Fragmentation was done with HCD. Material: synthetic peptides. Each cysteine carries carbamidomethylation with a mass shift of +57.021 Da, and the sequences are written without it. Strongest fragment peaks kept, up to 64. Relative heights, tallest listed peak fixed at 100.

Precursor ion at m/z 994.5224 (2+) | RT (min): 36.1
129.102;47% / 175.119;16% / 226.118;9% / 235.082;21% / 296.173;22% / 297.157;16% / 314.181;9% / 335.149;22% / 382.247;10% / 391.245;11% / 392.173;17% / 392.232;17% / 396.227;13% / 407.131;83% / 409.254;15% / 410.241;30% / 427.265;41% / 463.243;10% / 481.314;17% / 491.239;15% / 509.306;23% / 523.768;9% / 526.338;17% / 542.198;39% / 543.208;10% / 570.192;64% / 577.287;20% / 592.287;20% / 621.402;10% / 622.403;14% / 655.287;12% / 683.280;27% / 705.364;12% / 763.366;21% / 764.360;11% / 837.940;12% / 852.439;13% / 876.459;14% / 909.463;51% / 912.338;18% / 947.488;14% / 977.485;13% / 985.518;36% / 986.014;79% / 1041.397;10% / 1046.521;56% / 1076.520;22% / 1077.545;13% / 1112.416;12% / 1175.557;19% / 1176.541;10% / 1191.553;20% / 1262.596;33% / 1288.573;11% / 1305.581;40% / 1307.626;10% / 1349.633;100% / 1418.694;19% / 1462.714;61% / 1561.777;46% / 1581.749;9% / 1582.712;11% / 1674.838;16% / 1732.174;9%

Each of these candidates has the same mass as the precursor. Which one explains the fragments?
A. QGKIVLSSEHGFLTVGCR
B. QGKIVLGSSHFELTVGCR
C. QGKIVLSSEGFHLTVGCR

Result: A, QGKIVLSSEHGFLTVGCR. b and y ions matched in the spectrum: 20 for A, 14 for B and 18 for C.

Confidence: very high
Labelled peaks: 1349.63 y12+; 986.01 precursor-NH3++; 1462.71 y13+; 1046.52 y9+; 909.46 y8+; 1561.78 y14+; 427.27 b4+; 985.52 precursor-H2O++; 1262.60 y11+; 410.24 b4-NH3+; 509.31 b5-NH3+; 335.15 y2+; 296.17 b3-H2O+; 592.29 y5+; 1175.56 y10+; 392.17 y3+; 526.34 b5+; 175.12 y1+; 1674.84 y15+; 297.16 b3-NH3+; 491.24 y4+; 409.25 b4-H2O+; 622.40 b6-NH3+; 852.44 y7+; 837.94 y15++; 705.36 y6+; 621.40 b6-H2O+; 314.18 b3+; 523.77 y9++